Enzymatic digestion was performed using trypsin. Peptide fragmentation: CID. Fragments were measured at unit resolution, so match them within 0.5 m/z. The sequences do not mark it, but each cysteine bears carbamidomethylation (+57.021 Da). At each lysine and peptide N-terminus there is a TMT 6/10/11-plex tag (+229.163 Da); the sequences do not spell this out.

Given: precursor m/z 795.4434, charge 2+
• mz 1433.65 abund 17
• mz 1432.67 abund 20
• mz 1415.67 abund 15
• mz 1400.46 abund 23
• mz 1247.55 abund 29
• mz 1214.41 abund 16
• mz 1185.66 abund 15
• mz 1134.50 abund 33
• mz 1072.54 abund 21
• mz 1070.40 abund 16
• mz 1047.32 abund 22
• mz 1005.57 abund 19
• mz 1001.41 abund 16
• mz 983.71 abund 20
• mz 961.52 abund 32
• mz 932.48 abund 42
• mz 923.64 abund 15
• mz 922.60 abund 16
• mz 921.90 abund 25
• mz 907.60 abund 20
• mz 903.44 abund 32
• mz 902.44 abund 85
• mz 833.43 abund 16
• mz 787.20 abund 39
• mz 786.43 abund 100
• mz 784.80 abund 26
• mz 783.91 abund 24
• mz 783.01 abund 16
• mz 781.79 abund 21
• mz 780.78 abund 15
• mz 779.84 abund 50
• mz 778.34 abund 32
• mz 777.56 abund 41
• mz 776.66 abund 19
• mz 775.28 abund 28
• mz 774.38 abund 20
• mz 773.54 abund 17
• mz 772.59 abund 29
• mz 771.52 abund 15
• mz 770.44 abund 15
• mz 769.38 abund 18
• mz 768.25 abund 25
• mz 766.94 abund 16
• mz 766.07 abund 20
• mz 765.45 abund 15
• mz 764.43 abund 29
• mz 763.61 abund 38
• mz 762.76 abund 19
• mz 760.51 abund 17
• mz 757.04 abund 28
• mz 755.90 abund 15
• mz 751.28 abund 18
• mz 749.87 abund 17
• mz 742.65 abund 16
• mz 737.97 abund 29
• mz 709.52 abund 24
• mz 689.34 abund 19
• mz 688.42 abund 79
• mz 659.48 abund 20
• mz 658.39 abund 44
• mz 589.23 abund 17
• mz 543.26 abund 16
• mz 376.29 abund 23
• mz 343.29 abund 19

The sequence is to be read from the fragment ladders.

Neutral precursor mass: 1588.872 Da, from m/z 795.4434 at charge 2+.

y-ion ladder, read starting at the C-terminus, from H2O plus a proton (19.018):
y(n) 589.23: +570.21 = an unread stretch
y(n) 688.42: +99.19 = V
y(n) 932.48: +244.06 = possibly D + E, or F + P, or L/I + M, or M(+15.99) + P (order not shown)
y(n) 1134.50: +202.02 = possibly A + M, or D + S, or T + T (order not shown)
y(n) 1247.55: +113.05 = L/I
Spacing between the final y ion and MH+: 342.33 = L/I with the terminal +229.16

Reading the b ions from the N-terminus, with a proton (1.007) as the start:
b1 343.29: +342.28 = L/I with the terminal +229.16
b3 543.26: +199.97 = possibly A + E, or L/I + S, or T + V (order not shown)
b4 658.39: +115.13 = D
b6 902.44: +244.05 = possibly D + E, or F + P, or L/I + M, or M(+15.99) + P (order not shown)
b7 1001.41: +98.97 = V
b8 1072.54: +71.13 = A
b9 1185.66: +113.12 = L/I
b11 1415.67: +230.01 = possibly D + D, or E + T, or M + V (order not shown)
Last b ion to MH+ minus water: 156.20 = R

Joining the ladders at b 543.26 and y 1134.50: 86.87 = S

Combined: LLSD[244.05 Da]VAL[230.01 Da]R. These steps give only the mass of each gap. Read L as L or I.

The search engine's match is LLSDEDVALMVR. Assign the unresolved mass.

244.05 Da is ED, whose residues add up to 244.070.
230.01 Da is MV, whose residues add up to 230.109.
The peptide's calculated mass is 1588.870 Da.

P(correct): 99%
Annotated peaks:
ion	m/z
y5	589.23
y6	688.42
y8	932.48
y10	1134.50
y11	1247.55
b1	343.29
b3	543.26
b4	658.39
b6	902.44
b7	1001.41
b8	1072.54
b9	1185.66
b11	1415.67
precursor-H2O++	786.43
b4 M+1	659.48
y6 M+1	689.34
b6 M+1	903.44